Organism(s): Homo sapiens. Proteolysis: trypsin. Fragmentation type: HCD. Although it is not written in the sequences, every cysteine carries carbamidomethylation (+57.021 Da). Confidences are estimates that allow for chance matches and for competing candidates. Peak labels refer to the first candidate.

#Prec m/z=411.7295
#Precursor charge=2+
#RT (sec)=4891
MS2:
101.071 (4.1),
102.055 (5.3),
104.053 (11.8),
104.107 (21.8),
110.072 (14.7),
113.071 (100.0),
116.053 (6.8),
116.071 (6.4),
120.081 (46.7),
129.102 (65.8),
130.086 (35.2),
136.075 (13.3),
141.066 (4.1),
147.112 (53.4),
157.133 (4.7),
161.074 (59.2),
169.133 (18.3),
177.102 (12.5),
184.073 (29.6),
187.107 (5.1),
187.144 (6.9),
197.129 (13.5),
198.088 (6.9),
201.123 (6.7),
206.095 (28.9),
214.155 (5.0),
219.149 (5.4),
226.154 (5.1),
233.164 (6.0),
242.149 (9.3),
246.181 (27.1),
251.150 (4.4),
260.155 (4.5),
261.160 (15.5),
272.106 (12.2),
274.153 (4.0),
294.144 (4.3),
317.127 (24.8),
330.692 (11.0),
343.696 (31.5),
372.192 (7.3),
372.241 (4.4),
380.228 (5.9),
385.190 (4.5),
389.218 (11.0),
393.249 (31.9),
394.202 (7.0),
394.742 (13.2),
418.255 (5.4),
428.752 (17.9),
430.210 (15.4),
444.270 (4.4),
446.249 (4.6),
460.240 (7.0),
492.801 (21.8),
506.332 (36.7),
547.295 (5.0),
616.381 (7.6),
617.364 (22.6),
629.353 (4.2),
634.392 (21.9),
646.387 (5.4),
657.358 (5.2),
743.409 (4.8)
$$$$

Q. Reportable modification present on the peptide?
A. No reportable modification.

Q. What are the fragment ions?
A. 101.071 -> a1; 104.053 -> imm(M); 120.081 -> imm(F); 129.102 -> y1-H2O; 130.086 -> y1-NH3; 147.112 -> y1; 246.181 -> y2; 317.127 -> b3; 393.249 -> y3; 430.210 -> b4; 506.332 -> y4

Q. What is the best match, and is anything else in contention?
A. QMGIFVK
Confidence: 90%

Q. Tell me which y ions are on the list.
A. y1, y2, y3 and y4.

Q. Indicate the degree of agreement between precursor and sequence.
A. Theoretical m/z = 411.7307, thus error = -3.0 ppm.

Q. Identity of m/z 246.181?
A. The ion y2 gives the peak at m/z 246.181; it corresponds to the last 2 residues (VK), charge 1+.

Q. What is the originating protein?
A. PDZ domain-containing protein 2 (PDZD2, O15018), residues 611 to 617.